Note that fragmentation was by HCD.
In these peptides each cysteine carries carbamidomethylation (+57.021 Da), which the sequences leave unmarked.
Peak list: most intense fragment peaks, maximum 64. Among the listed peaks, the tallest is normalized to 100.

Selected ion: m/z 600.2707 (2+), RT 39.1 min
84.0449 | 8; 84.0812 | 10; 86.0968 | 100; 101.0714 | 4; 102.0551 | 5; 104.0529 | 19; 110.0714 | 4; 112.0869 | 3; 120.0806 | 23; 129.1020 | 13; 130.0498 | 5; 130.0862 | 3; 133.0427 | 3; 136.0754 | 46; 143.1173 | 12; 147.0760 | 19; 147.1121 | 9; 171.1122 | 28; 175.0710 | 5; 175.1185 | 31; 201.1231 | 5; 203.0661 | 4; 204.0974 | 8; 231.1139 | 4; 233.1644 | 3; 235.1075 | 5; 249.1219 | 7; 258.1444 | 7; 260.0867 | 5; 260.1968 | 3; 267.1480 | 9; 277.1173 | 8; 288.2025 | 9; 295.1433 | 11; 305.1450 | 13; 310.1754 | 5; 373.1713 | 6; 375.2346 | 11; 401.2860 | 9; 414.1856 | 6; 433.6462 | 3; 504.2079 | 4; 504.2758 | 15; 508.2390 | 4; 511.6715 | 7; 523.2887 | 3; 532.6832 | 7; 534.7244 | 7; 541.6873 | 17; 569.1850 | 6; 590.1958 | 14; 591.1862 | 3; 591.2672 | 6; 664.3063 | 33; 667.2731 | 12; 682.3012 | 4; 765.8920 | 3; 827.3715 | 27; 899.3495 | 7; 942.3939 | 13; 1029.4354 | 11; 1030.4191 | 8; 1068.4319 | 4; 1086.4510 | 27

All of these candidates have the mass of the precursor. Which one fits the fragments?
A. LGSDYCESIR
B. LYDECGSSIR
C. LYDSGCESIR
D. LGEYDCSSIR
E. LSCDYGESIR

A, i.e. LGSDYCESIR.

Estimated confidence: 0.99
Assigned peaks:
y1	175.12
y2	288.20
y3	375.23
y4	504.28
y5	664.31
y6	827.37
y6^2+	414.19
y7	942.39
y8	1029.44
y9	1086.45
b2	171.11
b3	258.14
b4	373.17
y9-H2O	1068.43
y9-H2O^2+	534.72
a2	143.12
parent-H2O^2+	591.27
internal SD-CO	175.07
internal SI	201.12
internal SD	203.07
internal GSD	260.09
imm(E-H2O)	84.04
imm(L/I)	86.10
imm(E)	102.06
imm(R-NH3)	112.09
imm(C(cam))	133.04
imm(Y)	136.08